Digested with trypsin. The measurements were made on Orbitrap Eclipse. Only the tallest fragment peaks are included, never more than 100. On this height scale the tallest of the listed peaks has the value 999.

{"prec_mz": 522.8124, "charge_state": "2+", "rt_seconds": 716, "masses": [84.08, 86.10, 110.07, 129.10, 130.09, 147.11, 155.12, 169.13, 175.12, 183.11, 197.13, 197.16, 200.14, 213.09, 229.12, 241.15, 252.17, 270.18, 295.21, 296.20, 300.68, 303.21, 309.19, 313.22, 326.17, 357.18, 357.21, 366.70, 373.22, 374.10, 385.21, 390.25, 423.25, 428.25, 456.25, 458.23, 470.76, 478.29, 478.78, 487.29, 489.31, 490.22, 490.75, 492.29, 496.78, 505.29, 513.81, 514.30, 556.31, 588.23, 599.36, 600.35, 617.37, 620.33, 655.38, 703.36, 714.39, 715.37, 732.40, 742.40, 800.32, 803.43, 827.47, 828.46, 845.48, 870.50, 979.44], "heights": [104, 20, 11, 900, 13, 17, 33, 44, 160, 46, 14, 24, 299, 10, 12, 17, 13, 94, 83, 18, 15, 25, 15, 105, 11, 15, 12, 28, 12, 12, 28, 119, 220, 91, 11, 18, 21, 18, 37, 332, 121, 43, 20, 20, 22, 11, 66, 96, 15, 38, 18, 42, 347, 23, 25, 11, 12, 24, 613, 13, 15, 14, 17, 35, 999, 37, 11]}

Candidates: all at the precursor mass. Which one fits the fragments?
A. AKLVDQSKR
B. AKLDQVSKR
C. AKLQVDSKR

B; AKLDQVSKR. b and y ions with a match: 13 for A, 17 for B and 13 for C.

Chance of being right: 99%
Identified fragments: imm(K-NH3) at 84.08 | imm(L/I) at 86.10 | y1 at 175.12 | b2-NH3 at 183.11 | b2 at 200.14 | LD internal at 229.12 | b3-H2O at 295.21 | b3-NH3 at 296.20 | y5-NH3 2+ at 300.68 | y2 at 303.21 | y5 2+ at 309.19 | b3 at 313.22 | LDQ internal at 357.18 | KLD internal at 357.21 | y6 2+ at 366.70 | y3-NH3 at 373.22 | y3 at 390.25 | y7 2+ at 423.25 | b4 at 428.25 | LDQV internal at 456.25 | y8-H2O 2+ at 478.29 | y8-NH3 2+ at 478.78 | y8 2+ at 487.29 | y4 at 489.31 | p-H2O 2+ at 513.81 | p-NH3 2+ at 514.30 | b5 at 556.31 | y5-H2O at 599.36 | y5-NH3 at 600.35 | y5 at 617.37 | b6 at 655.38 | y6-H2O at 714.39 | y6-NH3 at 715.37 | y6 at 732.40 | y7-H2O at 827.47 | y7-NH3 at 828.46 | y7 at 845.48 | b8 at 870.50